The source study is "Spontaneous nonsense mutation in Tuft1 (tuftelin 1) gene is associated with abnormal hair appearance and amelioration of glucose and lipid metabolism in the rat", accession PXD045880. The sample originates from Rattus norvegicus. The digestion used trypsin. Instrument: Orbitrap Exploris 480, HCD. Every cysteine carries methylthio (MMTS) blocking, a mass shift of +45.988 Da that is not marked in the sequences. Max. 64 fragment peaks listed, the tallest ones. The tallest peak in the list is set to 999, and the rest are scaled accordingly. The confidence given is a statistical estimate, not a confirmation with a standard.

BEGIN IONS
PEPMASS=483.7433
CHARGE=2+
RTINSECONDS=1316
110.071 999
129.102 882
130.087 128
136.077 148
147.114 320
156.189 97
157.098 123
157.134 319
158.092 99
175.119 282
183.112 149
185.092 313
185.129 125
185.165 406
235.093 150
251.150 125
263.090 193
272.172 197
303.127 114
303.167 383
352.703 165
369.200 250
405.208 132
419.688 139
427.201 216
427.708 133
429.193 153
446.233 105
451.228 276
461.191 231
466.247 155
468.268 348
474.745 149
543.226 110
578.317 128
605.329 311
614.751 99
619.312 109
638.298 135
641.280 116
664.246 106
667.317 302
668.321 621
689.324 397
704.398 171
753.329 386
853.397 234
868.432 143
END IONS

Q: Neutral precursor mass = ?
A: Multiplying (m/z − 1.00728) by 2 gives a neutral mass of 965.472 Da.

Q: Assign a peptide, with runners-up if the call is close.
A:
#1 ICVHVHGR (99%)

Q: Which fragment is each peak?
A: y1 = 175.119; y3 = 369.200; y4 = 468.268; y5 = 605.329; y5 2+ = 303.167; y6 = 704.398; y6 2+ = 352.703; y7 = 853.397; y7 2+ = 427.201; b2 = 263.090; y1-NH3 = 158.092; a2 = 235.093; imm. H = 110.071

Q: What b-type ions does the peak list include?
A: b2.

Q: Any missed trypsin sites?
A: There are none.